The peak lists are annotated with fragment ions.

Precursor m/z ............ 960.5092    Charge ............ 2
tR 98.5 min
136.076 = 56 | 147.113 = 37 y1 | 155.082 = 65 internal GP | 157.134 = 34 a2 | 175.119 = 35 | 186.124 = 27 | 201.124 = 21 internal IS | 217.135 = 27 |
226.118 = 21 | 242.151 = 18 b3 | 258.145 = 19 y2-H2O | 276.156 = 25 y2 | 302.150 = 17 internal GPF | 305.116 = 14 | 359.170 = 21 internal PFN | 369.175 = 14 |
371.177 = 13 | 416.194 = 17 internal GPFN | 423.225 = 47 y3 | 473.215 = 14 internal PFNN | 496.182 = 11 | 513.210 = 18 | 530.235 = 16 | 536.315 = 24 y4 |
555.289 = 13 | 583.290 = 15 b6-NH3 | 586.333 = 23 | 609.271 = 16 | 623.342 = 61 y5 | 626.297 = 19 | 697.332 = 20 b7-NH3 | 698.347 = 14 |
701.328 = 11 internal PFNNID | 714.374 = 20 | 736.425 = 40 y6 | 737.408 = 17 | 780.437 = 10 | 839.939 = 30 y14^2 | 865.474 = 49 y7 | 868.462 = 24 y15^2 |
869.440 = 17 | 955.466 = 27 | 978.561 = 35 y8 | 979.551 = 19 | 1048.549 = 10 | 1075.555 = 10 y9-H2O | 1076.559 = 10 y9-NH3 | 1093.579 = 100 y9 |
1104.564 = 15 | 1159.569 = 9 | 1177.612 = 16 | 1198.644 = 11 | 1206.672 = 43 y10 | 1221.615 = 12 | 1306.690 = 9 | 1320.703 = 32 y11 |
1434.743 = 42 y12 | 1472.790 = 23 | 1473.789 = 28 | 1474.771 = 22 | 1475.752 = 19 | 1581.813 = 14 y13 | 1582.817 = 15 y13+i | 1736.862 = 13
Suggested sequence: AIGPFNNIDIEISLFEK - 99%
Molecular formula: C89H138N20O27; Monoisotopic mass: 1919.0040 Da; Error: -0.1 ppm; Matched intensity: 59%; Cleavages seen: 15 of 16; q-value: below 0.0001; Protein: Structural maintenance of chromosomes flexible hinge domain-containing protein 1 (Smchd1, Q6P5D8); Protein positions: 367-383; Protein's organism: Mus musculus; Residues the ladder does not order: A1-I2

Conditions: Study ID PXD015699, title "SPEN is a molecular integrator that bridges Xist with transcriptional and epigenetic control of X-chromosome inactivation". Taxonomy: Mus musculus. Conditions of this sample: material: nuclear extract; extract: GFP-trap immunoprecipitate. Proteolysis: trypsin. Recorded with HCD fragmentation (instrument: Q Exactive HF-X).